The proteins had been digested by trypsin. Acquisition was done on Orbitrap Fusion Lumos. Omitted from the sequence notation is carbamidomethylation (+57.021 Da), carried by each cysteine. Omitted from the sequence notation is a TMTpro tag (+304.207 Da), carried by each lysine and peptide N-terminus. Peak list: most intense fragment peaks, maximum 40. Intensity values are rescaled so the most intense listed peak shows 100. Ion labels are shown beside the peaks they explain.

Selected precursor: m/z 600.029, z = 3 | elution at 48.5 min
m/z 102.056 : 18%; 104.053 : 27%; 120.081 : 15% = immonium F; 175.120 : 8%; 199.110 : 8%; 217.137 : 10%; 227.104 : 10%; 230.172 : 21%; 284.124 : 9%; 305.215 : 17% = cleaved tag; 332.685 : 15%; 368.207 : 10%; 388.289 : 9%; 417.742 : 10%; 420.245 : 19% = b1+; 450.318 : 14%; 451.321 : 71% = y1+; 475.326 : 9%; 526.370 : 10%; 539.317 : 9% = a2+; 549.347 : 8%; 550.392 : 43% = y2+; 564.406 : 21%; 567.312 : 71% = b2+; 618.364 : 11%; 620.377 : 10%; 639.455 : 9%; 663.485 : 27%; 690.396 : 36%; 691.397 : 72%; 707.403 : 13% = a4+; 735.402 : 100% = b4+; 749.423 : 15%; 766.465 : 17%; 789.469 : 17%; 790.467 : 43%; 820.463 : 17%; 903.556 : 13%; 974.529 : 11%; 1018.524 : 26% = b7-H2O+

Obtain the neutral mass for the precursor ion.
The neutral mass is 1797.065 Da, from (m/z − 1.00728) × 3.

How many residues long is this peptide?
11 residues.

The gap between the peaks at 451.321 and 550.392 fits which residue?
Observed 99.071, residue mass 99.068, matched to valine (V).

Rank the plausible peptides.
* DFPAVDSVLVK, 99%
Another precursor seems to contribute: LGSEVLMSDLK, 3+, precursor 600.69. Ions: b2+ 475.326, y2+ 564.406, b4+ 691.397, y4+ 766.465, b5+ 790.467, b6+ 903.556